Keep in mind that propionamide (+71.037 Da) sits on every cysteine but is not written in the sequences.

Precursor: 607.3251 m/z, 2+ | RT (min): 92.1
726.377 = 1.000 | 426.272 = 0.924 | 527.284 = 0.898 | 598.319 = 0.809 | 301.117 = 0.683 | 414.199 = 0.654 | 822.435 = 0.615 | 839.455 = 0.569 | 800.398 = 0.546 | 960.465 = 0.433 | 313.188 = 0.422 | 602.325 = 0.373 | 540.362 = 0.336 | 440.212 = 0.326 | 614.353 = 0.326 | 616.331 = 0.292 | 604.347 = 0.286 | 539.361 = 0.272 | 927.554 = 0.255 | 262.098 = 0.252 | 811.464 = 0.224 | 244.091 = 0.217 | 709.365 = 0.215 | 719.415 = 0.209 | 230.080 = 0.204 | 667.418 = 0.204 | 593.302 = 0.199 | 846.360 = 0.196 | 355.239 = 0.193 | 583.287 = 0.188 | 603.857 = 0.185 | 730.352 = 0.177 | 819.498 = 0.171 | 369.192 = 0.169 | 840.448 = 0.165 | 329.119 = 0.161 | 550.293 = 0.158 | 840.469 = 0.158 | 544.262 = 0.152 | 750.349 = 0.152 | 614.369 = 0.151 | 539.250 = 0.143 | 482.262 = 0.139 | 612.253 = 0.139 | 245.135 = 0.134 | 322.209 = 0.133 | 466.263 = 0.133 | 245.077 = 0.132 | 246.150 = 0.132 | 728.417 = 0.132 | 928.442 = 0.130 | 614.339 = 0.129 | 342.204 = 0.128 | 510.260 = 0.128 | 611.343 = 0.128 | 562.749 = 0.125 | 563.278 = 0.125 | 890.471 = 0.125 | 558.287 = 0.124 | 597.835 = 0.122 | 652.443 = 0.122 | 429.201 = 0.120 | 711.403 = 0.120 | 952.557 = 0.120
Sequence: DNALLAQLIQD [confident]
Mods: none; Chemical formula: C52H88N14O19; Calculated mass: 1212.6350 Da; Error: +0.5 ppm; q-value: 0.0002; Protein: Syntaxin-binding protein 1 (STXBP1, P61764); Position in protein: 197-207; Taxon: Homo sapiens; Residues the ladder does not order: D1-N2, Q10-D11
Marked peaks: 726.377 = b7 | 426.272 = internal LLAQ | 527.284 = b5 | 598.319 = b6 | 301.117 = b3 | 414.199 = b4 | 822.435 = b8-NH3 | 839.455 = b8 | 313.188 = internal LAQ | 616.331 = y5 | 811.464 = a8 | 244.091 = y2-H2O | 709.365 = b7-NH3 | 230.080 = b2 | 245.077 = y2-NH3 | 510.260 = b5-NH3 | 952.557 = b9

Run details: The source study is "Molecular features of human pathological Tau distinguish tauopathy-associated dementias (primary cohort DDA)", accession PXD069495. The sample comes from Homo sapiens. Sample conditions: material: cerebral cortex; clinical group: chronic traumatic encephalopathy; extract: sarkosyl-insoluble fraction. enzyme=trypsin. Instrument used: timsTOF Pro.